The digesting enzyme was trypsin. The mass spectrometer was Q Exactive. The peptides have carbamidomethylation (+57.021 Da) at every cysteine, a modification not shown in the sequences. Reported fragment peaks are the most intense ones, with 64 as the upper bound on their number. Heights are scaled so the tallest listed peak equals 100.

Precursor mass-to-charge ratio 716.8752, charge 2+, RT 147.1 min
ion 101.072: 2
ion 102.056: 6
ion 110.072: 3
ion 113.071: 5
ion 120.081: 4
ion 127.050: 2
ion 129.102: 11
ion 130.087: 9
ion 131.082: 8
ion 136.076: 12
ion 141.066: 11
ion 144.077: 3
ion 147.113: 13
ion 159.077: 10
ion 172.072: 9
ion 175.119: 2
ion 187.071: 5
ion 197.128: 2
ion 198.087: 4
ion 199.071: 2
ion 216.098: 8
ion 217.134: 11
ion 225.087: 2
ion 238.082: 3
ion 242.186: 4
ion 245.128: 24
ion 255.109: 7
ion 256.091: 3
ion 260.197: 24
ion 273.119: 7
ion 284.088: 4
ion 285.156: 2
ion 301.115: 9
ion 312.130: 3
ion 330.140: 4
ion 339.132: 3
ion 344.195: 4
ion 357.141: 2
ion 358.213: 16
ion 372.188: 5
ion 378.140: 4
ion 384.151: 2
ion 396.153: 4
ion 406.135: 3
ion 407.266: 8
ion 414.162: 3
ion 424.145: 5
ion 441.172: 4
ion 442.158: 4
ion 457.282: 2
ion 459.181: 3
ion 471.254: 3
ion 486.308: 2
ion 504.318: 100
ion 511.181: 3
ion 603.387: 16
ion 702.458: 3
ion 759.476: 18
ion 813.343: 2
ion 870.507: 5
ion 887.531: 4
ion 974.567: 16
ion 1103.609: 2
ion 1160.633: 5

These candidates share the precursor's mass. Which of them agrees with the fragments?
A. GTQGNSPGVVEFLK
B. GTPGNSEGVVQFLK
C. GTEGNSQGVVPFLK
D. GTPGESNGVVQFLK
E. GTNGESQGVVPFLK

Answer E: GTNGESQGVVPFLK. The counts of b and y ions that match are 4 for A, 4 for B, 11 for C, 4 for D and 15 for E.

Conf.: 0.99
Labelled peaks:
| m/z | ion |
|---|---|
| 504.318 | y(4)+ |
| 245.128 | int(PF) |
| 260.197 | y(2)+ |
| 759.476 | y(7)+ |
| 974.567 | y(9)+ |
| 603.387 | y(5)+ |
| 358.213 | int(PFL) |
| 147.113 | y(1)+ |
| 129.102 | y(1)-H2O+ |
| 141.066 | b(2)-H2O+ |
| 217.134 | int(PF-CO) |
| 159.077 | b(2)+ |
| 172.072 | int(NG) |
| 301.115 | int(NGE) |
| 130.087 | y(1)-NH3+ |
| 216.098 | int(TN) |
| 407.266 | y(3)+ |
| 131.082 | a(2)+ |
| 273.119 | b(3)+ |
| 255.109 | b(3)-H2O+ |
| 102.056 | immonium E |
| 187.071 | int(GE) |
| 372.188 | int(SQGV) |
| 1160.633 | y(11)+ |
| 870.507 | y(8)-NH3+ |
| 442.158 | b(5)-NH3+ |
| 344.195 | int(VPF) |
| 242.186 | y(2)-H2O+ |
| 330.140 | b(4)+ |
| 120.081 | immonium F |
| 198.087 | int(TN-H2O) |
| 887.531 | y(8)+ |
| 441.172 | b(5)-H2O+ |
| 459.181 | b(5)+ |
| 702.458 | y(6)+ |
| 144.077 | int(NG-CO) |
| 256.091 | b(3)-NH3+ |
| 312.130 | b(4)-H2O+ |
| 486.308 | y(4)-H2O+ |
| 285.156 | int(QGV) |
| 1103.609 | y(10)+ |
| 457.282 | int(VPFL) |
| 813.343 | b(9)-NH3+ |
| 101.072 | immonium Q |
| 197.128 | int(VP) |